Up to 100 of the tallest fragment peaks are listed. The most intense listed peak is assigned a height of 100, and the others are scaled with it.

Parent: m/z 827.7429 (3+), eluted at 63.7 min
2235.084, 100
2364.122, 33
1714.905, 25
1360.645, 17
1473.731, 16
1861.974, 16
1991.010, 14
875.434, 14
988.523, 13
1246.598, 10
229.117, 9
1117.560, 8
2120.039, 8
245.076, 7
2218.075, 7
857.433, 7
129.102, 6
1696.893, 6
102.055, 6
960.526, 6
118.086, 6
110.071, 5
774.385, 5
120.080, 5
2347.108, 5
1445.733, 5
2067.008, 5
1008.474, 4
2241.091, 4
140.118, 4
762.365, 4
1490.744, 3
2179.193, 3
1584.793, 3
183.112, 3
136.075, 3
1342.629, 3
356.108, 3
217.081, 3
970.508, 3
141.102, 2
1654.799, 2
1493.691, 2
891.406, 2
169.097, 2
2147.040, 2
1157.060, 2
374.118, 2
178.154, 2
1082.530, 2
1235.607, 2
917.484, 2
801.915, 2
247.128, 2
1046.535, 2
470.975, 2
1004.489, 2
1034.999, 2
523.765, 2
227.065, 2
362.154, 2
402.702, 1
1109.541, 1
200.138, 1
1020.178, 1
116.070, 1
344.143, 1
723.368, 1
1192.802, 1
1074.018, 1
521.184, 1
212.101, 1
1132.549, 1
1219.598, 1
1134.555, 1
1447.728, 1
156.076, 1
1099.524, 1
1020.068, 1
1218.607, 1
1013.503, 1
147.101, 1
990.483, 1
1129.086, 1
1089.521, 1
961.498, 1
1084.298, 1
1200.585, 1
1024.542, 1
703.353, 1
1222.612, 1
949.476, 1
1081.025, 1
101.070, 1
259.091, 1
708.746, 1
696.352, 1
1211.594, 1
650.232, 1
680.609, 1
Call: APASRYQTIEENIKIFEEDEV
Chance of being right: 99%
Other contenders: n/a
Molecular formula: C109H169N27O39 | Theoretical neutral mass: 2480.2071 Da | Precursor mass error: -0.1 ppm | Backbone bonds with an ion: 14 of 20 | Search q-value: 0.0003 | Protein's organism: Bos taurus | Measured neutral mass: 2480.207 Da | Stretches of unproven order: A1-P2, A3-Q7, K14-I15
Peak identities: 118.09 is y1, 247.13 is y2, 362.15 is y3, 1008.47 is y8, 1235.61 is y10, 1493.69 is y12, 1157.06 is y19++, 169.10 is b2, 774.39 is b7, 875.43 is b8, 988.52 is b9, 1117.56 is b10, 1246.60 is b11, 1360.65 is b12, 1473.73 is b13, 1714.91 is b15, 1861.97 is b16, 1991.01 is b17, 2120.04 is b18, 2235.08 is b19, 2364.12 is b20, 229.12 is y2-H2O, 344.14 is y3-H2O, 990.48 is y8-H2O, 970.51 is b9-H2O, 1342.63 is b12-H2O, 1584.79 is b14-NH3, 1696.89 is b15-H2O, 2218.08 is b19-NH3, 1109.54 is b19-NH3++, 2347.11 is b20-NH3, 141.10 is a2, 960.53 is a9, 1218.61 is a11, 1445.73 is a13, 217.08 is int. ED-CO, 227.07 is int. ED-H2O, 245.08 is int. ED, 259.09 is int. EE, 356.11 is int. EED-H2O, 374.12 is int. EED, 521.18 is int. FEED, 703.35 is int. PASRYQ, 101.07 is Imm-Q, 102.06 is Imm-E, 120.08 is Imm-F, 136.08 is Imm-Y

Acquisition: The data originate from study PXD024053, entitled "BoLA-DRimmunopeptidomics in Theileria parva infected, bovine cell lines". The specimen is from Bos taurus. Immunopeptidomics of Theileria parva-infected bovine lymphocyte cell lines with defined BoLA genotypes, to identify parasite peptides presented by BoLA-I and BoLA-DR as candidate T-cell antigens. These runs hold BoLA-DR (ILA-21) eluted peptides from individual cell lines, split into pooled odd and even HPLC fractions. Cell lysis, BoLA-I depletion then BoLA-DR immunoaffinity capture (ILA-21), acid elution, RP-HPLC fractionation with odd/even pooling; nanoLC-MS/MS on PepMap C18, HCD top20 on Orbitrap Fusion Lumos or Q Exactive HF-X. The peptides were not produced by a protease digestion step.